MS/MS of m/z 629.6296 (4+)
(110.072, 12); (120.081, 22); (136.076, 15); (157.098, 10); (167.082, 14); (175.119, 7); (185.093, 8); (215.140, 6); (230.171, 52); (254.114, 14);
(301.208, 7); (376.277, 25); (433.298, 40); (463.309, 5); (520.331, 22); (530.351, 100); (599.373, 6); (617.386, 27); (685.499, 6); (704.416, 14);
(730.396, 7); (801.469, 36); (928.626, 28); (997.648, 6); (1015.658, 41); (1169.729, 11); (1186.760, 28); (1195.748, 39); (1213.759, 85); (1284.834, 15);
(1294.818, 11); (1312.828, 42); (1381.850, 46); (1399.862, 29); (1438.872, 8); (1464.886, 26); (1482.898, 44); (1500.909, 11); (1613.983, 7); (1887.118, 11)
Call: (tmt)-VK(tmt)LESPTVSTLTPSSPGK(tmt), probability 0.99
Formula: C104[13C]12H198N23[15N]3O34 | Bonds covered: 13 of 17 | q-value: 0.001 | Protein's organism: Homo sapiens
Matched peaks:
(110.072, 12) (?); (120.081, 22) (?); (136.076, 15) (?); (157.098, 10) (int(SP-28)); (167.082, 14) (int(SP-18)); (175.119, 7) (?); (185.093, 8) (int(SP)); (215.140, 6) (int(TL)); (230.171, 52) (cleaved tag); (254.114, 14) (?);
(301.208, 7) (?); (376.277, 25) (y1); (433.298, 40) (y2); (463.309, 5) (?); (520.331, 22) (?); (530.351, 100) (y3); (599.373, 6) (y4-18); (617.386, 27) (y4); (685.499, 6) (?); (704.416, 14) (y5);
(730.396, 7) (?); (801.469, 36) (y6); (928.626, 28) (b4); (997.648, 6) (b5-18); (1015.658, 41) (b5); (1169.729, 11) (?); (1186.760, 28) (?); (1195.748, 39) (b7-18); (1213.759, 85) (b7); (1284.834, 15) (a8);
(1294.818, 11) (b8-18); (1312.828, 42) (b8); (1381.850, 46) (b9-18); (1399.862, 29) (b9); (1438.872, 8) (?); (1464.886, 26) (?); (1482.898, 44) (b10-18); (1500.909, 11) (b10); (1613.983, 7) (b11); (1887.118, 11) (?)

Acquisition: The analysed material came from Homo sapiens. The sample: strain: iPSC line with NKX2-1 GFP and SFTPC tdTomato reporters; material: iPSC-derived alveolar epithelial type 2 cells; genotype: doxycycline-inducible KRAS G12D in AAVS1; extract: whole proteome; tmt mix: doxycycline vs vehicle. Protease used: trypsin. Recorded on Q Exactive HF-X. Multiply charged fragments may be listed at their singly charged m/z, since the data were charge-deconvoluted.